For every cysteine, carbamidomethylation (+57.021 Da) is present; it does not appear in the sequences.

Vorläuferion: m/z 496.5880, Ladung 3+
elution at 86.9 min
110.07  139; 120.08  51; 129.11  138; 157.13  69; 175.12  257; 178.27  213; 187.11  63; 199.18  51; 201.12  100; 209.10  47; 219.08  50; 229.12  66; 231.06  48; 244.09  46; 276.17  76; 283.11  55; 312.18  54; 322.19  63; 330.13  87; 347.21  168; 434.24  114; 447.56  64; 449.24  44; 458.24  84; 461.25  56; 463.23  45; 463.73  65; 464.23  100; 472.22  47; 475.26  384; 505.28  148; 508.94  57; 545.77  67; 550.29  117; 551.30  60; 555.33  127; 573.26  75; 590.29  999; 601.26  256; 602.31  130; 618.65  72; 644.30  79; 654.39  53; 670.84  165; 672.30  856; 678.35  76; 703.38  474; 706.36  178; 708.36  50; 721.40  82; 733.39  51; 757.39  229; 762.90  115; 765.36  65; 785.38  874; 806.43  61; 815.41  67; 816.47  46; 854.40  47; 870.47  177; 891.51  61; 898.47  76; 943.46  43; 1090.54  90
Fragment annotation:
mz,ion
175.12,y1 +R
276.17,y2 +T
347.21,y3 +A
475.26,y4 +Q
590.29,y5 +D
703.38,y6 +I
472.22,b4
601.26,b5 +E
672.30,b6 +A
785.38,b7 +L
898.47,b8 +I
458.24,y4-NH3
573.26,y5-NH3
870.47,y8-NH3
678.35,y12-NH3(2+)
644.30,a6
757.39,a7
201.12,ID-CO internal
229.12,ID internal
244.09,DQ internal
330.13,EAE internal
Top candidate: DREAEALIDQATR
Match confidence: 0.99
Alternative assignments: none in contention
Calculated mass: 1486.7376 Da
Intensity explained: 61%
Backbone bonds with an ion: 9 of 12
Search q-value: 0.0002
Measured neutral mass: 1486.742 Da
Probable co-eluting peptide: MDDVLAHLFQHQTHHR (4+), giving y2 312.18, y3 449.24, y4 550.29, y6 815.41, y7 943.46, y8 1090.54

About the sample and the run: In terms of species, the sample is from Rhizobium etli CFN 42. The sample: strain: CFN42; material: bacteroids from root nodules; setting: symbiosis with Phaseolus vulgaris; time: 18 days post-inoculation. Protein cleavage by trypsin. Fragment spectra were generated by HCD and measured on LTQ.